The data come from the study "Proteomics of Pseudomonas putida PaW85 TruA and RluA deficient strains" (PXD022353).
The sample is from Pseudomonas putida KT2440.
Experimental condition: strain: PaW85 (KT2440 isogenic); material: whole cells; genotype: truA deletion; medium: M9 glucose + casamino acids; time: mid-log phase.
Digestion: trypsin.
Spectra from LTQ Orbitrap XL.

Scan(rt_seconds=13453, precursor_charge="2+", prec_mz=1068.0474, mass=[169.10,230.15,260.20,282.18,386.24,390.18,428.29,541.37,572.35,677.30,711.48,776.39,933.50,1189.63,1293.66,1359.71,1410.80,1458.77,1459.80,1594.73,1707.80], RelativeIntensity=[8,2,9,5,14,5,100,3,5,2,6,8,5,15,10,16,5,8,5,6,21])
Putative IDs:
1) TKC[Carbamidomethyl]TWVEQEFDGLIPALK, probability 0.90
Modifications: carbamidomethylation on C3
Formula: C97H151N23O29S
Theoretical neutral mass: 2134.0769 Da
Precursor error: +1.6 ppm
Source protein: Lysine / arginine / ornithine ABC transporter-periplasmic binding protein (argT, Q88EH7)
Protein positions: 63-80
Precursor neutral mass: 2134.080 Da
Fragment ions: 169.10 (internal PA) | 230.15 (b2) | 260.20 (y2) | 282.18 (internal IPA) | 390.18 (b3) | 428.29 (y4) | 541.37 (y5) | 677.30 (b5) | 711.48 (y7) | 1359.71 (y12) | 1458.77 (y13) | 1594.73 (b13) | 1707.80 (b14)